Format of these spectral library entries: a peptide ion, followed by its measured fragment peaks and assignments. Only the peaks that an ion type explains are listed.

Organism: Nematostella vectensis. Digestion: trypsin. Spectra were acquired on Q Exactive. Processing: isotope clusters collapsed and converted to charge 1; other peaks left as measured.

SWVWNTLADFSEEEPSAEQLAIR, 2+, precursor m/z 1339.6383
246.124; 6 [a2]
274.118; 31 [b2]
288.202; 8 [y2]
301.129; 3 [int(WN)]
359.240; 7 [y3]
373.186; 25 [b3]
384.167; 5 [int(WNT-H2O)]
402.177; 7 [int(WNT)]
472.323; 7 [y4]
559.269; 9 [b4]
600.385; 11 [y5]
656.287; 2 [b5-NH3]
673.314; 3 [b5]
729.425; 7 [y6]
756.352; 7 [b6-H2O]
757.338; 6 [b6-NH3]
774.363; 10 [b6]
800.463; 2 [y7]
869.435; 3 [b7-H2O]
870.421; 8 [b7-NH3]
941.457; 2 [b8-NH3]
984.546; 100 [y9]
1073.508; 2 [b9]
1113.590; 26 [y10]
1224.623; 4 [y11-H2O]
1242.634; 25 [y11]
1371.679; 12 [y12]
1458.706; 57 [y13]
1605.778; 22 [y14]
1703.784; 2 [y15-NH3]
1720.803; 61 [y15]
1773.829; 2 [y16-H2O]
1791.837; 69 [y16]
1904.928; 13 [y17]
2005.973; 16 [y18]
2120.006; 9 [y19]
Confidence in the match: high

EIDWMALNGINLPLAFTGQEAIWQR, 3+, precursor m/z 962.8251
200.139; 2 [int(LN-CO)]
211.144; 11 [int(LP)]
215.139; 8 [a2]
225.123; 3 [b2-H2O]
228.134; 3 [int(LN)]
243.132; 2 [b2]
282.181; 15 [int(PLA)]
285.156; 9 [int(LNG)]
302.114; 6 [int(DW)]
303.178; 13 [y2]
318.128; 3 [int(WM)]
340.149; 6 [b3-H2O]
358.160; 6 [b3]
399.200; 2 [int(NGIN)]
472.227; 3 [y3-NH3]
489.257; 49 [y3]
516.245; 6 [a4]
526.232; 12 [b4-H2O]
530.297; 6 [int(PLAFT)]
544.245; 3 [b4]
602.342; 19 [y4]
673.380; 23 [y5]
675.281; 3 [b5]
728.306; 3 [b6-H2O]
746.321; 17 [b6]
802.417; 17 [y6]
859.399; 6 [b7]
930.477; 10 [y7]
987.501; 66 [y8]
1012.467; 2 [b9-H2O]
1030.474; 9 [b9]
1071.522; 3 [y9-NH3]
1088.546; 46 [y9]
1126.520; 2 [b10-NH3]
1143.555; 3 [b10]
1235.619; 57 [y10]
1240.568; 2 [b11-NH3]
1257.594; 6 [b11]
1306.657; 33 [y11]
1352.673; 3 [b12-H2O]
1353.663; 6 [b12-NH3]
1370.673; 16 [b12]
1419.745; 3 [y12]
1498.773; 13 [y13-H2O]
1516.790; 100 [y13]
Confidence in the match: high